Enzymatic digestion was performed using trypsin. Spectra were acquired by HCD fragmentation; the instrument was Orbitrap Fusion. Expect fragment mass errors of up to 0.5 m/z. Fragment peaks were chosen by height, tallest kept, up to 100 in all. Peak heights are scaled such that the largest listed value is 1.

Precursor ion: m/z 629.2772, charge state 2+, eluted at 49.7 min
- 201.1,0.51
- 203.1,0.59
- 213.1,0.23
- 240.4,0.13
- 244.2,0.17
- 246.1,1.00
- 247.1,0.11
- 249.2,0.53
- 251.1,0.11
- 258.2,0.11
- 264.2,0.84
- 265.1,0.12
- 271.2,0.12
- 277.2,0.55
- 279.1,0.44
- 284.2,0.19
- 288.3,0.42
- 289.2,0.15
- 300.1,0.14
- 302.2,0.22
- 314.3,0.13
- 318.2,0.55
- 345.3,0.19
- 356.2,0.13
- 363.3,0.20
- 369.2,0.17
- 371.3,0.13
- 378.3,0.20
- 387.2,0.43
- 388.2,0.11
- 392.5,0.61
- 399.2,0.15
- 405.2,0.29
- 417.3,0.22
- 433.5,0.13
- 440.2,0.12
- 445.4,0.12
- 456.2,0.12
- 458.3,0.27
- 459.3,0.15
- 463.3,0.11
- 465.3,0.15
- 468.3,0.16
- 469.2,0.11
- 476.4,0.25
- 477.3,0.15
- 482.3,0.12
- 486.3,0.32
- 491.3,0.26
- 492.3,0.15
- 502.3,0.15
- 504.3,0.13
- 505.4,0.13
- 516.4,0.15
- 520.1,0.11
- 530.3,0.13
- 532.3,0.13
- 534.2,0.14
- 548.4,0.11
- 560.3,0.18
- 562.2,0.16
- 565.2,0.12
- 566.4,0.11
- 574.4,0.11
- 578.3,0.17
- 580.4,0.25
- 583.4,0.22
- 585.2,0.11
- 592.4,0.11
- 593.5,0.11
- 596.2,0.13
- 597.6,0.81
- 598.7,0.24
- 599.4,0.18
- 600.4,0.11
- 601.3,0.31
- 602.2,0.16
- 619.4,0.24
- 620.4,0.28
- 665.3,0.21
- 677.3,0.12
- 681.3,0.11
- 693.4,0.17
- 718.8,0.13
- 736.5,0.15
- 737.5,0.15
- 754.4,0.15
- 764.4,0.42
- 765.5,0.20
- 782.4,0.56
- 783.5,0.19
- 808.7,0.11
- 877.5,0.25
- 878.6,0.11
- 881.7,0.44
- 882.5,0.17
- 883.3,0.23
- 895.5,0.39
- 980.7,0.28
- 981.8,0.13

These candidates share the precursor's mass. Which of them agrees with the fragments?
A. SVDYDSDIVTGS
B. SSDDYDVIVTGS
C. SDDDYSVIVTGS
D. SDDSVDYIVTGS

Candidate D. Matched b and y fragment ions: 8 for A, 6 for B, 9 for C and 11 for D.

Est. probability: 99%
Peak annotations: {"264.2": "y3", "363.3": "y4", "476.4": "y5", "754.4": "y7", "203.1": "b2", "318.2": "b3", "405.2": "b4", "504.3": "b5", "619.4": "b6", "782.4": "b7", "895.5": "b8", "458.3": "y5-H2O", "300.1": "b3-H2O", "387.2": "b4-H2O", "486.3": "b5-H2O", "601.3": "b6-H2O", "764.4": "b7-H2O", "620.4": "precursor-H2O++", "388.2": "b4-H2O isotope", "765.5": "b7-H2O isotope", "783.5": "b7 isotope"}